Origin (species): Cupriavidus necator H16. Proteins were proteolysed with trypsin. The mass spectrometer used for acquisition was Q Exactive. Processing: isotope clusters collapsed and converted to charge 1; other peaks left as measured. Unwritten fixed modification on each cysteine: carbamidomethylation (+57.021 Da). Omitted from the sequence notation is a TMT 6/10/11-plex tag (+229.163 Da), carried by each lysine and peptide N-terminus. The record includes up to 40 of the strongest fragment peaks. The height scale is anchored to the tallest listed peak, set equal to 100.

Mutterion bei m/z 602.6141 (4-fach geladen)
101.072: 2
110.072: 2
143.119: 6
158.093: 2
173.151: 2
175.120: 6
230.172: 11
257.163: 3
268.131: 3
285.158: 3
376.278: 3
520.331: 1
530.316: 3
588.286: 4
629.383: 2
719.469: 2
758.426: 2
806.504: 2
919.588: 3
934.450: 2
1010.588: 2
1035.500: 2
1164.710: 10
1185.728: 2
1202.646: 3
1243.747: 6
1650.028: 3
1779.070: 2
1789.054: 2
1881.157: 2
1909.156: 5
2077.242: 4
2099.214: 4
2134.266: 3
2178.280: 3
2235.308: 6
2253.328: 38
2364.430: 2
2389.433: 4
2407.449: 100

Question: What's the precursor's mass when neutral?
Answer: Result 2406.427 Da; calc: (m/z − 1.00728) × 4.

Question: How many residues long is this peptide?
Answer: Length: 16 residues.

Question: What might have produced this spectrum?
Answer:
1) TAQVEQKPGGPKPQVR (near certain)

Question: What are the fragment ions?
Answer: 175.120: y1, 1164.710: y9, 1650.028: y11, 1779.070: y12, 2077.242: y15, 530.316: b3, 629.383: b4, 758.426: b5, 1243.747: b7, 1909.156: b12, 2134.266: b14, 158.093: y1-NH3, 257.163: y2-NH3, 1881.157: a12, 2407.449: precursor, 101.072: imm. Q, 230.172: intact tag